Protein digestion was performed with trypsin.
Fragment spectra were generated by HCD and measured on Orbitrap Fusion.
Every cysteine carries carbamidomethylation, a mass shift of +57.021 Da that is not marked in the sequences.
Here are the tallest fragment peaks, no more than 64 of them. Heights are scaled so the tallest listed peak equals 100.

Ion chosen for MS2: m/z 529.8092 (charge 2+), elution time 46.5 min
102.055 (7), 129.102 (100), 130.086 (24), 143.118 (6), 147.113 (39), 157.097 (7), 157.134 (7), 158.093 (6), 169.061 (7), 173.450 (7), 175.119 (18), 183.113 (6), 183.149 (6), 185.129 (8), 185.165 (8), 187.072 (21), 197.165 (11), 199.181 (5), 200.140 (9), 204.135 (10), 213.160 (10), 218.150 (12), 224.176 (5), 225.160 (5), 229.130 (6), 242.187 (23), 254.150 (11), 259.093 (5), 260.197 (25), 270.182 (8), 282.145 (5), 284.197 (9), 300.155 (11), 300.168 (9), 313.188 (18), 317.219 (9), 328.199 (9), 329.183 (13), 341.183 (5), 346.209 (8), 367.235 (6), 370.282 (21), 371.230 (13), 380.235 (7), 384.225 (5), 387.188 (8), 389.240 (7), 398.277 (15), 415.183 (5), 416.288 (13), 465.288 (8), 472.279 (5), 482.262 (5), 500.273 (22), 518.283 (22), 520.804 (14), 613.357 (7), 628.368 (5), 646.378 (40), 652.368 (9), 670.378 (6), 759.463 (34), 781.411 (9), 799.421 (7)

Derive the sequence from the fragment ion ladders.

With a charge of 2+, the precursor at m/z 529.8092 amounts to 1057.604 Da as a neutral molecule.

y ions: C-terminus first, starting mass water plus a proton (19.018):
y1 147.113: +128.095 = K
y2 260.197: +113.084 = L/I
y3 389.240: +129.043 = E
y4 518.283: +129.043 = E
y5 646.378: +128.095 = K
y6 759.463: +113.085 = L/I
The gap from the last y ion to the whole peptide (MH+) is 299.15, which corresponds to a gap (could be L/I + W, in either order)

b-ion ladder, read starting at the N-terminus, from a single proton (1.007):
b? 187.072: +186.065 = a gap (could be W, or A + D, or E + G, in either order)
b? 300.155: +113.083 = L/I
b? 670.378: +370.223 = an unresolved gap
b? 799.421: +129.043 = E
Beyond the last b ion, up to the whole peptide (MH+, less water): 241.18 = a gap (could be K + L/I, in either order)

Reading, N- to C-terminus: [186.065]LLKEELK (unresolved stretches are given as masses). Leu and Ile weigh the same, so both are written L.

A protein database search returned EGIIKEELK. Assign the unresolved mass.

Gap 186.065 -> EG (186.064)
Whole peptide: calculated 1057.602 Da, measured 1057.604.

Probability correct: 99%
Labelled peaks: a1 102.055, y1-18 129.102, y1-17 130.086, y1 147.113, b2-18 169.061, b2 187.072, y2-18 242.187, int EE 259.093, y2 260.197, b3-18 282.145, int GII 284.197, b3 300.155, y3-18 371.230, y6^2 380.235, int KEE 387.188, y3 389.240, y8^2 465.288, y4-18 500.273, y4 518.283, p-18^2 520.804, y5-18 628.368, y5 646.378, b6-18 652.368, b6 670.378, y6 759.463, b7-18 781.411, b7 799.421